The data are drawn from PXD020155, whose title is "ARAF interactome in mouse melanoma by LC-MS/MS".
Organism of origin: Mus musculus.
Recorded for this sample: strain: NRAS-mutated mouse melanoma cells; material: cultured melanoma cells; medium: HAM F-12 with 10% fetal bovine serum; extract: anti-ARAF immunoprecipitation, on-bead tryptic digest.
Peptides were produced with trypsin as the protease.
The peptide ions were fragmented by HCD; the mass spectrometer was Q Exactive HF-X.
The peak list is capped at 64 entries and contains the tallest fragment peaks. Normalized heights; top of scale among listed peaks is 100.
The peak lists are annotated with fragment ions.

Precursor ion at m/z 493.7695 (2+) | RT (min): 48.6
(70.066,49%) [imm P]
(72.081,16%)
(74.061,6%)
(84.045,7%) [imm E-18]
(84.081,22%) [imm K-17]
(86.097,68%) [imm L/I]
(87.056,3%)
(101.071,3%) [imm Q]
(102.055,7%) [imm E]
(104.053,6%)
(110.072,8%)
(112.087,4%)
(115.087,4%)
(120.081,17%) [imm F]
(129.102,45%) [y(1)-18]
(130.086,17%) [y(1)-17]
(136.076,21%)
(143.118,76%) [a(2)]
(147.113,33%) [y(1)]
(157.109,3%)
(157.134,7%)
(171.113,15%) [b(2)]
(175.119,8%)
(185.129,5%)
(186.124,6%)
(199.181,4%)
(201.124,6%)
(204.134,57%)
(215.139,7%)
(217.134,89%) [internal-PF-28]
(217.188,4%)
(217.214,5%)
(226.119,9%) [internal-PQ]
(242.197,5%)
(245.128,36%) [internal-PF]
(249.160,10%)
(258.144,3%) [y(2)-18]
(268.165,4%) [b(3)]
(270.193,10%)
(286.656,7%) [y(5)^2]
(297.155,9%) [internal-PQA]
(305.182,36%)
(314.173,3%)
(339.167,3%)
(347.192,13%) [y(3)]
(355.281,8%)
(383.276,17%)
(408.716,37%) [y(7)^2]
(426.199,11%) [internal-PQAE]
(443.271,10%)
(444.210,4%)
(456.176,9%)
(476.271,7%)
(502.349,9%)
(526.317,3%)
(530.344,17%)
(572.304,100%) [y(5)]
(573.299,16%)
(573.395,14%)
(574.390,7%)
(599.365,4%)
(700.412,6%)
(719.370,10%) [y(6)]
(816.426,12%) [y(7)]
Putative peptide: GLPFPQAEK (0.99)
Modifications: none
Precursor mass error: +1.2 ppm
Intensity explained: 65%
Taxon: Mus musculus
Neutral mass: 985.524 Da
Residues whose order the peaks leave open: G1-L2, P5-Q6, A7-E8